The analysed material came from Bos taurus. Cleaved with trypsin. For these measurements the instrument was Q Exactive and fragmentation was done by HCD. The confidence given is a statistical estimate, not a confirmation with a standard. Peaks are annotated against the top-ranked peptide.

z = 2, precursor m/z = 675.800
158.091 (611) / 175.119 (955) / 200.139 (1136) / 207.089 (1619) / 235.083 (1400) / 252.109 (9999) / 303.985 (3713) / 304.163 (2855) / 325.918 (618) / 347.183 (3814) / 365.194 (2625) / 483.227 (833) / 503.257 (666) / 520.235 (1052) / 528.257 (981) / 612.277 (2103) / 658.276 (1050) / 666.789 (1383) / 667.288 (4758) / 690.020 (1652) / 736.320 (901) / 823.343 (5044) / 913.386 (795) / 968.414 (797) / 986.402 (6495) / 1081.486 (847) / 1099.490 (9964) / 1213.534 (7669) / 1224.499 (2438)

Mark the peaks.
252.109	b2
1099.490	y9
1213.534	y10
986.402	y8
823.343	y7
667.288	p-NH3++
347.183	b3-H2O
304.163	y2
365.194	b3
235.083	b2-NH3
666.789	p-H2O++
520.235	y4
528.257	b4
175.119	y1
1081.486	y9-H2O
158.091	y1-NH3

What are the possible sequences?
* HNLYSSESEER 0.99

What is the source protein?
Nicotinamide/nicotinic acid mononucleotide adenylyltransferase 1 (NMNAT1, Q0VD50), residues 253 to 263.